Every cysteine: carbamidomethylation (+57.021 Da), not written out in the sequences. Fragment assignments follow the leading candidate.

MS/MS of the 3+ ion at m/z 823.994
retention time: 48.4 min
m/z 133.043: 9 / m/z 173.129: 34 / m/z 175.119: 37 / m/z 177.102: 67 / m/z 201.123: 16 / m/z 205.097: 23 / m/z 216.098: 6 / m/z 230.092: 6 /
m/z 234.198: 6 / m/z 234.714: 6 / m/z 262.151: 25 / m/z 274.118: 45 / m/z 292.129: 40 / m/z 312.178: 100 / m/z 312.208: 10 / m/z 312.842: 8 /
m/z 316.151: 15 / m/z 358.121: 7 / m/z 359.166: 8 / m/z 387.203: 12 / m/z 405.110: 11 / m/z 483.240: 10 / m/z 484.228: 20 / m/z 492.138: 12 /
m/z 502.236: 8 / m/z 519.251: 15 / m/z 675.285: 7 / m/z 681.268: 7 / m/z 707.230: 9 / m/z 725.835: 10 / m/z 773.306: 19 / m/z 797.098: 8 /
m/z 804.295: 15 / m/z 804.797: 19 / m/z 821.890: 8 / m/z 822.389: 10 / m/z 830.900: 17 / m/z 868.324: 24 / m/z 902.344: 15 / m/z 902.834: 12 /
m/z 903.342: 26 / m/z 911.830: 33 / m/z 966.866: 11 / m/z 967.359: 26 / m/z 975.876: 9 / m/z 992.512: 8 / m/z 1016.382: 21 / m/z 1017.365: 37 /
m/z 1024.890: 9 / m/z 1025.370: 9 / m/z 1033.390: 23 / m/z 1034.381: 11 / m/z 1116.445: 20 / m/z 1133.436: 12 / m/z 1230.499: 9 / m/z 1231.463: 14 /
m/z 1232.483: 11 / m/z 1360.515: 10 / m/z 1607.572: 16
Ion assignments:
175.12	y1+
312.18	y2+
484.23	y4+
773.31	y6+
902.34	y7+
1017.37	y8+
1116.45	y9+
1231.46	y10+
1360.52	y11+
1607.57	y13+
804.30	y13++
868.32	y15++
911.83	y16++
975.88	y17++
1033.39	y18++
1133.44	y20++
205.10	b2+
292.13	b3+
902.83	y16-H2O++
966.87	y17-H2O++
967.36	y17-NH3++
274.12	b3-H2O+
387.20	b4-H2O+
502.24	b5-H2O+
177.10	a2+
173.13	int(SL-CO)
201.12	int(SL)
216.10	int(QS)
316.15	int(SLD)
405.11	int(CED)
492.14	int(SCED)
133.04	imm(C(cam))
804.80	y13++ M+1
903.34	y16-H2O++ M+1
Leading candidate: GFSLDQSGASCEDVDECEGN(+0.98)HR, very high
Modified residues: deamidation on N20
Elemental formula: C96H144N30O43S2
Monoisotopic mass: 2468.9445 Da
Matched intensity: 76%
Bonds covered: 16 of 21
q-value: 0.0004
Organism: Mus musculus
Measured neutral mass: 2468.960 Da
Stretches of unproven order: G1-F2, G8-A9, S10-C11, C17-E18, G19-N20

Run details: Origin (species): Mus musculus. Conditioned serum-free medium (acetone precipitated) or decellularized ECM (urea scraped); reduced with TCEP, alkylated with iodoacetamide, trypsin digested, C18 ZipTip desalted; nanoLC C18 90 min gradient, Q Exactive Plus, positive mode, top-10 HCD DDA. The sample was digested using trypsin. Fragmentation | HCD.